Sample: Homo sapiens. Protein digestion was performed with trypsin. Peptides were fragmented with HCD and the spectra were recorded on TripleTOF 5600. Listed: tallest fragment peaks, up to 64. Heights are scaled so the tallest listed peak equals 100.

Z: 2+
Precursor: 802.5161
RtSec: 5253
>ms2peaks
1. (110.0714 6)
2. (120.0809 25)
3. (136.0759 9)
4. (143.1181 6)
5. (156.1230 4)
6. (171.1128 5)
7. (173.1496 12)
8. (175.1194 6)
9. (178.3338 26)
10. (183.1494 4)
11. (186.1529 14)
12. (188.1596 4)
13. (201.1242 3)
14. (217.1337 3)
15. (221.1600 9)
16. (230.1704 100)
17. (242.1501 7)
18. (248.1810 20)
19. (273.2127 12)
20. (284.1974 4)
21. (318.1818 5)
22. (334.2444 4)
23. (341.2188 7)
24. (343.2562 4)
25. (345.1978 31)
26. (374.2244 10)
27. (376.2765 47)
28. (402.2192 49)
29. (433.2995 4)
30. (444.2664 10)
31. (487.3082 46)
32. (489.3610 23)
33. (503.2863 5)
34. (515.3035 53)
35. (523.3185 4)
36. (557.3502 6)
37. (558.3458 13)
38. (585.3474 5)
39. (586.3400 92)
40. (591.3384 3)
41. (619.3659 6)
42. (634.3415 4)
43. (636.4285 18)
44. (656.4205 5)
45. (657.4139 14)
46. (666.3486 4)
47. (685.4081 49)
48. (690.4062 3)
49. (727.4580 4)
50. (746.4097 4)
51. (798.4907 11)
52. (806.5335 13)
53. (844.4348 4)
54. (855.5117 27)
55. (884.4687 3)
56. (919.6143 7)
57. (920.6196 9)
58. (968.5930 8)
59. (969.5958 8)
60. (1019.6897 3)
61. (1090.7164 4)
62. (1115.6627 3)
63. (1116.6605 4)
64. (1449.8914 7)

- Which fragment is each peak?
  230.1704 intact tag, 586.3400 b4, 515.3035 b3, 685.4081 b5, 402.2192 b2, 376.2765 y1, 487.3082 a3, 345.1978 b1, 855.5117 b7, 120.0809 imm F, 489.3610 y2, 636.4285 y3, 657.4139 a5, 558.3458 a4, 806.5335 y5, 798.4907 b6, 374.2244 a2, 969.5958 b8 13C, 968.5930 b8, 242.1501 int. GIA, 919.6143 y6, 341.2188 int. GIAV, 143.1181 int. GI-CO, 171.1128 int. GI, 318.1818 int. GIF, 1116.6605 b9 13C, 284.1974 int. IAV, 1115.6627 b9

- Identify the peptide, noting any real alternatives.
  * [TMT6plex]-DGIAVIGIFLK[TMT6plex] 95%
* [TMT6plex]-DGLAVLGIFLK[TMT6plex] 5%
I/L variants: identical fragment masses.

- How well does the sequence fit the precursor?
  Theoretical m/z = 802.5130, thus error = +3.9 ppm.

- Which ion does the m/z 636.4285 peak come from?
  The ion at m/z 636.4285 is y3, corresponding to the last 3 residues (FLK), charge 1+.

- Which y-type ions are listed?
  y1, y2, y3, y5 and y6.